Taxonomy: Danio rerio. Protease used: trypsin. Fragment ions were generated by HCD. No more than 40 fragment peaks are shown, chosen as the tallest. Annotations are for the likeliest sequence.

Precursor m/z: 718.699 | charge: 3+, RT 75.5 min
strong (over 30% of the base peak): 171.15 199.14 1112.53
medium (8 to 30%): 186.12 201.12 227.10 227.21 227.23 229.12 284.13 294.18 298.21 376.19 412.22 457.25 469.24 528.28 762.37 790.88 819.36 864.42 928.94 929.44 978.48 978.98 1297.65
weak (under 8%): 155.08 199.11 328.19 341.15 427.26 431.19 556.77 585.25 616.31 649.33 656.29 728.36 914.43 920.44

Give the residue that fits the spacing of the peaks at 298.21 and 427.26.
Gap: 129.05 | Match: glutamate (E) | Residue mass: 129.04

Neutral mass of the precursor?
2153.075 Da [(m/z − 1.00728) × 3].

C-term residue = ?
K, lysine.

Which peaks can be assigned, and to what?
294.18 -> y2 | 457.25 -> y3 | 528.28 -> y4 | 728.36 -> y6 | 914.43 -> y8 | 1112.53 -> y10 | 556.77 -> y10++ | 1297.65 -> y12 | 649.33 -> y12++ | 762.37 -> y14++ | 790.88 -> y15++ | 864.42 -> y16++ | 928.94 -> y17++ | 978.48 -> y18++ | 199.14 -> b2 | 298.21 -> b3 | 427.26 -> b4 | 171.15 -> a2 | 155.08 -> int. GP | 186.12 -> int. GK | 199.11 -> int. PT | 201.12 -> int. VE-CO | 227.10 -> int. PE | 229.12 -> int. VE | 284.13 -> int. GPE | 328.19 -> int. VVE | 341.15 -> int. GPEG | 376.19 -> int. VEF | 412.22 -> int. PEGK | 431.19 -> int. EFGP | 585.25 -> int. PTGEAE | 929.44 -> y17++ isotope | 978.98 -> y18++ isotope

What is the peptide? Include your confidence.
VVVEFGPEGKPTGEAEAYFK
Match probability: 99%

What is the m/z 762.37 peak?
The m/z 762.37 peak is y14++, meaning the last 14 residues (PEGKPTGEAEAYFK), charge 2+.